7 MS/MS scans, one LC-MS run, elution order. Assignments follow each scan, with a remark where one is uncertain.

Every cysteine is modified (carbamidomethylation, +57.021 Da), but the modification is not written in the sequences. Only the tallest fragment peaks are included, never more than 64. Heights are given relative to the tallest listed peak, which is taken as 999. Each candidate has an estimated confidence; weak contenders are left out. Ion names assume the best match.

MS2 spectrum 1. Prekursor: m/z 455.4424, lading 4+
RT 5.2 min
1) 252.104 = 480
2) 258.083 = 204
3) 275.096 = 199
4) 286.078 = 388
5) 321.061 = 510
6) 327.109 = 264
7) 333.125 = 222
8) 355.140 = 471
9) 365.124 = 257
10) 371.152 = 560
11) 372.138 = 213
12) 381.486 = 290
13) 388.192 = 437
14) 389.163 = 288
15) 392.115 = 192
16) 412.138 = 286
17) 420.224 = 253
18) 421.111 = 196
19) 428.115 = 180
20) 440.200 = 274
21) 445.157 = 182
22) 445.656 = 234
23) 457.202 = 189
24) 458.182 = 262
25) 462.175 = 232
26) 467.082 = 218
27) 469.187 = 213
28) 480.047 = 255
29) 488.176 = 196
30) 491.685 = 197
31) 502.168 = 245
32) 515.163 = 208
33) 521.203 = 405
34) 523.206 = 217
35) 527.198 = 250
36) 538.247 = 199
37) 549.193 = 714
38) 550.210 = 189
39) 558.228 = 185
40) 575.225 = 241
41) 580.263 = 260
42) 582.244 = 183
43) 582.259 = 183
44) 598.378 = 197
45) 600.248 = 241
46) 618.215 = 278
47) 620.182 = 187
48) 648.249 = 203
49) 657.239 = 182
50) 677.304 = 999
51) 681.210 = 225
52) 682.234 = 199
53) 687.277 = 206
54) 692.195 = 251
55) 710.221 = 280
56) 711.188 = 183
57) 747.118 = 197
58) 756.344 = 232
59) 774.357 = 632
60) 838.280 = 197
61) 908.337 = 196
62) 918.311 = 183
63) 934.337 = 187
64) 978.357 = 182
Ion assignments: b2 at 252.104; b4++ at 275.096; internal-PPC at 355.140; b3-H2O at 371.152; b3-NH3 at 372.138; b9+++ at 381.486; b3 at 389.163; internal-NHC at 412.138; y3 at 420.224; a4 at 521.203; b8++ at 523.206; b4 at 549.193; b13+++ at 558.228; y4 at 580.263; y5 at 677.304; b5-NH3 at 692.195; y6 at 774.357
First choice: HNHCCQ[Ammonia-loss]PKPPCCIK, 65%

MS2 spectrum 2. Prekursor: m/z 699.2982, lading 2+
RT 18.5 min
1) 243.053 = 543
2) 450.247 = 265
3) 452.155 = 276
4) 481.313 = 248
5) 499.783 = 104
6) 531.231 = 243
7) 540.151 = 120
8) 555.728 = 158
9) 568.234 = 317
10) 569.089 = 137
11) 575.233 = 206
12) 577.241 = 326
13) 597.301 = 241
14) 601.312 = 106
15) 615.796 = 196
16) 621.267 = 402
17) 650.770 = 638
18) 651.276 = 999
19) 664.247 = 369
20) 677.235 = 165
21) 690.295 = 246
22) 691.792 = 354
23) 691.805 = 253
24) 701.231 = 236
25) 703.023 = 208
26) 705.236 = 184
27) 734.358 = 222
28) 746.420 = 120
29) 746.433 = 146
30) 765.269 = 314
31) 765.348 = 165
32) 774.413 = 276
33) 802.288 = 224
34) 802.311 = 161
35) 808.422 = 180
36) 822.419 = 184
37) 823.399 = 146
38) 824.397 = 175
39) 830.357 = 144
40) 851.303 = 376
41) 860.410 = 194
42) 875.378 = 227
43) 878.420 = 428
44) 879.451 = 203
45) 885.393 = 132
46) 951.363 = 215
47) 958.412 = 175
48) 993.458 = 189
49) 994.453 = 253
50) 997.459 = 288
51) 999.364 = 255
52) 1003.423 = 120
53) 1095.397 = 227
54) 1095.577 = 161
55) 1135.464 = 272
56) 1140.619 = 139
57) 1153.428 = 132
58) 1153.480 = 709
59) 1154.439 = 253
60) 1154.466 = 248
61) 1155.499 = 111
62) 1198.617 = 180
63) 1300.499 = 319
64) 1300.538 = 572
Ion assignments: y3 at 450.247; y9-H2O++ at 568.234; y9++ at 577.241; y4 at 597.301; y10++ at 650.770; y10++ 13C at 651.276; b6 at 664.247; p-H2O++ at 690.295; y5 at 734.358; y7-H2O at 860.410; y7 at 878.420; y8 at 993.458; y9-H2O at 1135.464; y9 at 1153.480; y10 at 1300.538
First choice: PFCDGSHFFQR, 99%
Mods: only the fixed ones; Theoretical neutral mass: 1396.5983 Da; Mass error: -11.7 ppm; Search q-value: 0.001; Order not shown by the fragments: G5-S6, F9-R11

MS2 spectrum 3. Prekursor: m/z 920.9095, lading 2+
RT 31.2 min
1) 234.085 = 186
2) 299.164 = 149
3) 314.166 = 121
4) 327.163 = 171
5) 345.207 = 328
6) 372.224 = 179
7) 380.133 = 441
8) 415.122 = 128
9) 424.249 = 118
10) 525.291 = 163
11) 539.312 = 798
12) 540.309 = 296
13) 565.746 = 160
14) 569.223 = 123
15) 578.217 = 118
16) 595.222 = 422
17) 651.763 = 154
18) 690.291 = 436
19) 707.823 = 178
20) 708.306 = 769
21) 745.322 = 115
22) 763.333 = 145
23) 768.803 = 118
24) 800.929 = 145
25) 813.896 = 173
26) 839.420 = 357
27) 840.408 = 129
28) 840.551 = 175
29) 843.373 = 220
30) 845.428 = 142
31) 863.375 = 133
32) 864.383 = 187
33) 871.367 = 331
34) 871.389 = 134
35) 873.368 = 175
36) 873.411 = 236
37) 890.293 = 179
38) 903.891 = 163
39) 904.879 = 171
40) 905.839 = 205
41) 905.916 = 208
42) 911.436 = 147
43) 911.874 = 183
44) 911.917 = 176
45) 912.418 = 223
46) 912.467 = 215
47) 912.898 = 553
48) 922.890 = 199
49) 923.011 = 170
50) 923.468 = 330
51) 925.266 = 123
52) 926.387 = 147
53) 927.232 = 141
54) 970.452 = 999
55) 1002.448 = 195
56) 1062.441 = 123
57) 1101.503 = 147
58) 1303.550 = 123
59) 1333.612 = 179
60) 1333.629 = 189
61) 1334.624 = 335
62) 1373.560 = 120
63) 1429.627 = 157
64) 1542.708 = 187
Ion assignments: no assignments
First choice: unassigned

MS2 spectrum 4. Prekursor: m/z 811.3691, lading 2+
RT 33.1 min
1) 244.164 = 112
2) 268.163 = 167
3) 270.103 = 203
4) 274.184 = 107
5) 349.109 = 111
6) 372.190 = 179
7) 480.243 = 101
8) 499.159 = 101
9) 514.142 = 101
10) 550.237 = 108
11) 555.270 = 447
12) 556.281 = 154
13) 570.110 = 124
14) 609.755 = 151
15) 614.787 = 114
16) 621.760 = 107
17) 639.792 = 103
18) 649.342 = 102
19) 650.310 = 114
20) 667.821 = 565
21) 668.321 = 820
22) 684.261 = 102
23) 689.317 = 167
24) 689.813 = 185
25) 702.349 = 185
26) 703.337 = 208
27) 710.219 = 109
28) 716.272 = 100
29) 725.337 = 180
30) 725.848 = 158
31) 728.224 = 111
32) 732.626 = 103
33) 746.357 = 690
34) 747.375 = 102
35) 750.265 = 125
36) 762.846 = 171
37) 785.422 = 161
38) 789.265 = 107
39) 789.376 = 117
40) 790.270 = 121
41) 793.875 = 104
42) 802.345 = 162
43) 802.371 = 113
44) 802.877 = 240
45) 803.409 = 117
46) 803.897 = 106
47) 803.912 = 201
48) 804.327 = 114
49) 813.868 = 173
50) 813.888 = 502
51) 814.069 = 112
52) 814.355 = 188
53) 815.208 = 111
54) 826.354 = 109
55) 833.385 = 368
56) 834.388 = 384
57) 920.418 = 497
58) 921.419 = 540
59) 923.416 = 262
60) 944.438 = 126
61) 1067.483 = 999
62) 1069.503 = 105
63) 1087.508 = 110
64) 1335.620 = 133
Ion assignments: internal-PGI at 268.163; b3-H2O at 270.103; y3-H2O at 372.190; y4 at 550.237; b6 at 555.270; y12++ at 667.821; y12++ 13C at 668.321; b7 at 702.349; y13++ at 725.337; y6 at 746.357; b8 at 789.376; p-H2O++ at 802.371; p-NH3++ at 802.877; y7 at 833.385; y7 13C at 834.388; y8 at 920.418; y8 13C at 921.419; y9 at 1067.483
First choice: ATDPGIFSSPVCTNR, 90%
Mods: only the fixed ones; Theoretical neutral mass: 1620.7566 Da; Mass error: -20.3 ppm; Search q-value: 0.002; Order not shown by the fragments: A1-T2, P4-I6, P10-V11, C12-R15

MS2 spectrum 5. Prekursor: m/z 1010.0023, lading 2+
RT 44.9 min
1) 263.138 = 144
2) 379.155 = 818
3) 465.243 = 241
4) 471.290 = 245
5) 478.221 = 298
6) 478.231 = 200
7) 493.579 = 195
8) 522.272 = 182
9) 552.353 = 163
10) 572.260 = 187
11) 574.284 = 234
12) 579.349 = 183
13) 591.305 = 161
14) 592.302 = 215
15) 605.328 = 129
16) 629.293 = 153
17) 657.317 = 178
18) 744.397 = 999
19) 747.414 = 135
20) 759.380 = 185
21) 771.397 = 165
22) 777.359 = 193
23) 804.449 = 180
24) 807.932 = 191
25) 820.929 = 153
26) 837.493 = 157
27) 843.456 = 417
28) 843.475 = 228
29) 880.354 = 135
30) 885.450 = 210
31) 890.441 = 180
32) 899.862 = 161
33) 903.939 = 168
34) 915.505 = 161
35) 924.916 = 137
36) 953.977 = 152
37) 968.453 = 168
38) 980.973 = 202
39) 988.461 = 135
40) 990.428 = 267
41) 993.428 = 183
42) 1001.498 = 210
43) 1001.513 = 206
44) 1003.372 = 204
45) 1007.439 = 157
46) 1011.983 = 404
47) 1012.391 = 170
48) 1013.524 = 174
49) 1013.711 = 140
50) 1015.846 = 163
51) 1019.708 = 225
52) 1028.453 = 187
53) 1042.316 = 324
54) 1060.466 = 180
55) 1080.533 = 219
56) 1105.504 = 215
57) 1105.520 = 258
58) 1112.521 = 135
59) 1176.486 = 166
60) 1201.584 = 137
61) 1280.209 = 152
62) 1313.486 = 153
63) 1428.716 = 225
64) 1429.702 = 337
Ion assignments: b3 at 379.155; b4 at 478.231; b5-NH3 at 574.284; b5 at 591.305; y6 at 744.397; b7-H2O at 759.380; y14++ at 771.397; b7 at 777.359; y15++ at 820.929; y7 at 843.475; p-NH3++ at 1001.498; b10 at 1105.520; y13 at 1428.716
First choice: SYQVIGEDNVAVPSHLYK, 55%

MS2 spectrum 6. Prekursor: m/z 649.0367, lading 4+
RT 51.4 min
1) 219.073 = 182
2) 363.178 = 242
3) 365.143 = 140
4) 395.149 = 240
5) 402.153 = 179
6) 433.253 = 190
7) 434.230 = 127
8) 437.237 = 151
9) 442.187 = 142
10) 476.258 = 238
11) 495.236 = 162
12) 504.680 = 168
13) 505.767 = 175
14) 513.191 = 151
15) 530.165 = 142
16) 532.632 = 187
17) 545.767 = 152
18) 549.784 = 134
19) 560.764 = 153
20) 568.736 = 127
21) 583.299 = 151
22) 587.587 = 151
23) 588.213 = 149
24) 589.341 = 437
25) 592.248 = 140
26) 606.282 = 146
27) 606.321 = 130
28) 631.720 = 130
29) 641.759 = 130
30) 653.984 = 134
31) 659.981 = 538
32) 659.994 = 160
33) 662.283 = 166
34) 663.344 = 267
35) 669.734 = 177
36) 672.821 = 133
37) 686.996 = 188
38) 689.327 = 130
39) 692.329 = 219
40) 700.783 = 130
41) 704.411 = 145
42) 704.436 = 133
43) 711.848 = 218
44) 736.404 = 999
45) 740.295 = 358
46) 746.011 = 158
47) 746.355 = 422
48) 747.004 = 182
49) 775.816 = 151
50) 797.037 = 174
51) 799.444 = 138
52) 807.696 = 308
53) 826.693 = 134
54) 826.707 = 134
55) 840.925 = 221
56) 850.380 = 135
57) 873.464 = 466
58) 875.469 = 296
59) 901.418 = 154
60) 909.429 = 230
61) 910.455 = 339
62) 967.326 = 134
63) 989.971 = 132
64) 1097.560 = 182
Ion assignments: y3 at 363.178; y7++ at 437.237; y4 at 476.258; y8++ at 505.767; y5 at 589.341; y16+++ at 659.981; y17+++ at 692.329; y12-NH3++ at 711.848; y6 at 736.404; y20+++ at 807.696; y21+++ at 826.707; y14++ at 840.925; y7 at 873.464; y9 at 1097.560
First choice: N[Deamidated]GADCPCHQLDNLSHHFLIMGR, 75%; else NGADCPCHQLDN[Deamidated]LSHHFLIMGR, 10%
The site of the modification is ambiguous.

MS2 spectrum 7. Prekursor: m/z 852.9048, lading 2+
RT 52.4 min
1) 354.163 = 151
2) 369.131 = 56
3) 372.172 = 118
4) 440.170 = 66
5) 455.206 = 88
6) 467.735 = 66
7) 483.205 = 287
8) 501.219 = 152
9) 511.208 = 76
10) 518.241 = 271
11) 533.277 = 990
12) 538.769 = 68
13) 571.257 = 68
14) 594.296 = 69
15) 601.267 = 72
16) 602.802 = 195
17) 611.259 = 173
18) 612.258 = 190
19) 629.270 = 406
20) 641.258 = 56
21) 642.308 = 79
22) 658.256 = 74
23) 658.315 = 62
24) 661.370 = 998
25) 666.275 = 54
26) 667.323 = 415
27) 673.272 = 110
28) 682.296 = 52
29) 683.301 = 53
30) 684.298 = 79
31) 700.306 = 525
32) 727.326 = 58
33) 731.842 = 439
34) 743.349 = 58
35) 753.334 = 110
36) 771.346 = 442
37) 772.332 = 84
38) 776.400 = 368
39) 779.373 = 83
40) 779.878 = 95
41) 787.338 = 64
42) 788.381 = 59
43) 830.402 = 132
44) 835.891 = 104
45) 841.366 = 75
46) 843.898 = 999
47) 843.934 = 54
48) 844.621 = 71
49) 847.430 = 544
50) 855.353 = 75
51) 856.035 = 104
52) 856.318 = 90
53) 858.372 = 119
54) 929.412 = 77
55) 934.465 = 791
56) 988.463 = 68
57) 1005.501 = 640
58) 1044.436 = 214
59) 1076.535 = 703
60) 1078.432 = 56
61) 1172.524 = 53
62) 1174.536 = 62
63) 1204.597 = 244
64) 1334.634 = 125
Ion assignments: b3-H2O at 354.163; b3 at 372.172; y8++ at 467.735; b4-H2O at 483.205; b4 at 501.219; y4 at 533.277; y10++ at 538.769; y11++ at 602.802; b5-H2O at 611.259; b5 at 629.270; y12-H2O++ at 658.315; y5 at 661.370; y12++ at 667.323; b6-H2O at 682.296; b6 at 700.306; y13++ at 731.842; a7 at 743.349; b7-H2O at 753.334; b7 at 771.346; y6 at 776.400; y14-H2O++ at 779.373; y14-NH3++ at 779.878; y14++ at 788.381; y7-NH3 at 830.402; p-H2O++ at 843.898; y7 at 847.430; b8 at 858.372; b9 at 929.412; y8 at 934.465; y9-NH3 at 988.463; y9 at 1005.501; b10 at 1044.436; y10 at 1076.535; b11 at 1172.524; y11 at 1204.597
First choice: ELEEQAASADKPNFR, 99%
Mods: none; Theoretical neutral mass: 1703.8115 Da; Mass error: -9.6 ppm; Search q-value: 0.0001; Order not shown by the fragments: P12-R15

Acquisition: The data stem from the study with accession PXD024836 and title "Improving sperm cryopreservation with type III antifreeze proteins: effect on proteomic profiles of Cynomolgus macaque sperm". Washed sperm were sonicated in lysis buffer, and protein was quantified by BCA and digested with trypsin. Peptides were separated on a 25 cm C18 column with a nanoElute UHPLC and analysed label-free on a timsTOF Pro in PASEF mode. Sample details: organism: Macaca fascicularis; material: sperm. The enzyme used for digestion was trypsin. Measurements were performed with timsTOF Pro as the instrument.